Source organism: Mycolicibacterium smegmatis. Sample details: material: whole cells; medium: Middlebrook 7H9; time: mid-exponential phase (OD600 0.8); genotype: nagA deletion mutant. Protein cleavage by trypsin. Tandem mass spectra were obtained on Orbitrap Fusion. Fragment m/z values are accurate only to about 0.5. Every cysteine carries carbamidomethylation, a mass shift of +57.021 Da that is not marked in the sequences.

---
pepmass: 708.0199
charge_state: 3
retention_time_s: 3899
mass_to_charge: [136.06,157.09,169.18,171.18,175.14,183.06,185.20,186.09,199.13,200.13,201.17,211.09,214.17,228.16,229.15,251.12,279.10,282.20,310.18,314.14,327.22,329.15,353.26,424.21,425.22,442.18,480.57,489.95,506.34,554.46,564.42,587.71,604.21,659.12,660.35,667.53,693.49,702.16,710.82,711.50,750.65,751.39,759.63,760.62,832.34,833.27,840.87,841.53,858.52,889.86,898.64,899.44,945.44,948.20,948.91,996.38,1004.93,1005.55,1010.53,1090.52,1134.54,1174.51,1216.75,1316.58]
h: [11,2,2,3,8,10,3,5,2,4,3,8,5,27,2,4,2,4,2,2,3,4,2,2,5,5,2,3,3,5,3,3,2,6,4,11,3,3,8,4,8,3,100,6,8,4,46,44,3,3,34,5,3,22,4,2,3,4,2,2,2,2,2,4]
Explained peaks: 175.14 y1, 564.42 y4, 693.49 y5, 489.95 y7++, 554.46 y8++, 667.53 y10++, 710.82 y11++, 759.63 y12++, 840.87 y13++, 898.64 y14++, 948.20 y15++, 1004.93 y16++, 228.16 b2, 327.22 b3, 442.18 b4, 157.09 y1-H2O, 211.09 b2-NH3, 310.18 b3-NH3, 424.21 b4-H2O, 200.13 a2, 136.06 Imm-Y
Suggested sequence: LNVDYPSPEEEREIIYR
Match confidence: near certain, 99%
Modifications: none | Formula: C94H144N24O32 | Calculated mass: 2121.0378 Da | Backbone bonds with an ion: 12 of 16 | Measured neutral mass: 2121.038 Da